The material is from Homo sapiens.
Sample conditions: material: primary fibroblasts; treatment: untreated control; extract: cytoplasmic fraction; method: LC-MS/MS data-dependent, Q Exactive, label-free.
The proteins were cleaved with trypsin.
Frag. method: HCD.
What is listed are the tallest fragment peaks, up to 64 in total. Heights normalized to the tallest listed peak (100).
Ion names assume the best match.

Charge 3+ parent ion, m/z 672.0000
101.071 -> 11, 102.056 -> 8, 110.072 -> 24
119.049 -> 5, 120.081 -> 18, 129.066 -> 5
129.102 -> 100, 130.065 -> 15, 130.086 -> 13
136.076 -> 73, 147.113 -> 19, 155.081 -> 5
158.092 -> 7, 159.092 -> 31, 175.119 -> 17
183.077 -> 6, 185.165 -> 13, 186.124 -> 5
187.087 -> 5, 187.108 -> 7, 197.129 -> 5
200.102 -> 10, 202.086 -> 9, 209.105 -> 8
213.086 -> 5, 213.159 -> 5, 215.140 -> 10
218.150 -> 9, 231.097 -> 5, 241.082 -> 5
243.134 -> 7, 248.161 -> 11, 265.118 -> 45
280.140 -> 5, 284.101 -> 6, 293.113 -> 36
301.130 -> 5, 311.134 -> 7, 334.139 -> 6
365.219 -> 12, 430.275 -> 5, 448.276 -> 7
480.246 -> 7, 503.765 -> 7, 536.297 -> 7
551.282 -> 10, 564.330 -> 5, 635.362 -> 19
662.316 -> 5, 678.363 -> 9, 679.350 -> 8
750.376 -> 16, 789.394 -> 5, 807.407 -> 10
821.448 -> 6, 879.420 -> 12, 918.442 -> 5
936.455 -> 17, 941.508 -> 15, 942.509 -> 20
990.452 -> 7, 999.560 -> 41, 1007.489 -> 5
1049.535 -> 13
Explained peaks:
147.11 → y_1 +K
218.15 → y_2 +A
365.22 → y_3 +F
480.25 → y_4 +D
551.28 → y_5 +A
679.35 → y_6 +Q
750.38 → y_7 +A
879.42 → y_8 +E
186.12 → b_2 +GK
536.30 → b_6
635.36 → b_7 +V
821.45 → b_8 +W
936.46 → b_9 +N[Deamidated]
129.10 → y_1-H2O
130.09 → y_1-NH3
662.32 → y_6-NH3
990.45 → y_9-NH3
120.08 → b_3-H2O^2
1007.49 → precursor^2
280.14 → AHA internal
334.14 → ADF internal
101.07 → immonium Q
102.06 → immonium E
110.07 → immonium H
159.09 → immonium W
Proposed sequence: GKAHAAVWN[Deamidated]AQEAQADFAK
Probability: 50%
Alternatives: GKAHAAVWNAQEAQADFAK via the M+1 peak (35%); GKAHAAVWNAQ[Deamidated]EAQADFAK (10%)
Taxon: Homo sapiens